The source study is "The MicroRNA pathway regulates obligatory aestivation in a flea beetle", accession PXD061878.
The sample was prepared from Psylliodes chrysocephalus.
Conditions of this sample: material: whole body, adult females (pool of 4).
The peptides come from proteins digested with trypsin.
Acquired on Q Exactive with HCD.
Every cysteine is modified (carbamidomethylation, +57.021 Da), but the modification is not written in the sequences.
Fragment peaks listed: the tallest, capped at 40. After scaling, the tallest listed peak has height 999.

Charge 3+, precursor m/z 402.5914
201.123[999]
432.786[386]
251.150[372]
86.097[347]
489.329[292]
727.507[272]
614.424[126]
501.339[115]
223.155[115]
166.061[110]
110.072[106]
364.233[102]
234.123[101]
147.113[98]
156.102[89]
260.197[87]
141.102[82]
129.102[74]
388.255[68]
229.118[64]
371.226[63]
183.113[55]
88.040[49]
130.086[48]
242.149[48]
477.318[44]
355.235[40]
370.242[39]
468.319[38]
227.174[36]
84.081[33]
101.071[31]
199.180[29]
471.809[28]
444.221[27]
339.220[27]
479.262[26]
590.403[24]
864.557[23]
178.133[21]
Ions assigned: y1 = 147.113, y2 = 260.197, y3 = 388.255, y4 = 501.339, y5 = 614.424, y6 = 727.507, y7^2+ = 432.786, y8^2+ = 489.329, b2 = 229.118, b4 = 479.262, y1-18 = 129.102, y1-17 = 130.086, y3-18 = 370.242, y3-17 = 371.226, a1 = 88.040, a2 = 201.123, int IL-28 = 199.180, int LH-28 = 223.155, int IL = 227.174, int LQ = 242.149, int LH = 251.150, int LLQ = 355.235, int ILH = 364.233, int LLLQ = 468.319, int ILHL = 477.318, Imm-K-17 = 84.081, Imm-L/I = 86.097, Imm-Q = 101.071, Imm-H = 110.072
Peptide: DILHLLLQLK
Certainty: firm
Modified residues: none | Elemental formula: C57H100N14O14 | Calculated monoisotopic mass: 1204.7543 Da | Mass error: -1.6 ppm | Explained intensity: 88% | Cleavages seen: 8 of 9 | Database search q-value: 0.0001 | From protein: Cytochrome P450 (PSYICH_LOCUS5202, A0A9P0CKY4) | Protein's organism: Psylliodes chrysocephalus | Precursor neutral mass: 1204.752 Da | Order taken from the database: D1-I2